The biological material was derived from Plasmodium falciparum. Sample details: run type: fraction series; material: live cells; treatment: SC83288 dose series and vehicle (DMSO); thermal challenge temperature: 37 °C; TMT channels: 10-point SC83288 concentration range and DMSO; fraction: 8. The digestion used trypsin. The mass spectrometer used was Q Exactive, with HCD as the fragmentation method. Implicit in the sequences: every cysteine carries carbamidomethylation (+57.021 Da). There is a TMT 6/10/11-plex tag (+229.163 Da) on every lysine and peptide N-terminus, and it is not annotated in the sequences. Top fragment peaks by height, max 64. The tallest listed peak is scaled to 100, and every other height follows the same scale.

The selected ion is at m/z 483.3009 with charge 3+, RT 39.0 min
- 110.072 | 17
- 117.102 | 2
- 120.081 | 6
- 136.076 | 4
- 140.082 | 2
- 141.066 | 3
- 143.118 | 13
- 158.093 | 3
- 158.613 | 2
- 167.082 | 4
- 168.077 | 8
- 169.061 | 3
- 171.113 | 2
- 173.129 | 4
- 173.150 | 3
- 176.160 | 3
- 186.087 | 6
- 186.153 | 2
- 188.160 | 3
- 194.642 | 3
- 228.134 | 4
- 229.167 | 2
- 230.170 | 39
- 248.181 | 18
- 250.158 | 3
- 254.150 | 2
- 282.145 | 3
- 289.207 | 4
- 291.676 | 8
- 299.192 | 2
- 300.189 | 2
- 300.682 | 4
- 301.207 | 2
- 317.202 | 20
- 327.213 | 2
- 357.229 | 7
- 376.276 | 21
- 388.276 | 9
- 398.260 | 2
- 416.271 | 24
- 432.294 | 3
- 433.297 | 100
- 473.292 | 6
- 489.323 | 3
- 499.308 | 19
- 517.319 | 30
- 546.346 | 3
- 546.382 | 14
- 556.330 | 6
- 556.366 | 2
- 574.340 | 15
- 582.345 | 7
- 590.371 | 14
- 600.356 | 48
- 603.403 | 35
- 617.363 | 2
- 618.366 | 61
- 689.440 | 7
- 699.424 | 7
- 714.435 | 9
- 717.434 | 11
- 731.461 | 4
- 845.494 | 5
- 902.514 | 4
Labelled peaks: y(2) (433.297), b(4) (618.366), b(4)-H2O (600.356), intact tag (230.170), y(4) (603.403), b(3) (517.319), b(2) (416.271), y(1) (376.276), b(1) (317.202), b(3)-H2O (499.308), a(4) (590.371), y(3) (546.382), int. GL-CO (143.118), b(5) (717.434), a(2) (388.276), y(5)-NH3 (714.435), b(5)-H2O (699.424), a(5) (689.440), int. QG (186.087), b(6) (845.494), b(7) (902.514), a(1) (289.207), y(5) (731.461), int. VQ (228.134), int. QG-CO (158.093), a(3) (489.323), int. GL (171.113), b(2)-H2O (398.260)
Peptide: SVTTVQGLGK, secure, 99%
PTMs: only the fixed ones | Chemical formula: C58[13C]8H116N14[15N]2O19 | Theoretical neutral mass: 1446.8812 Da | Precursor error: -0.2 ppm | Cleavages seen: 9 of 9 | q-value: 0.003 | Precursor neutral mass: 1446.881 Da | Order not fixed by the main ion series: none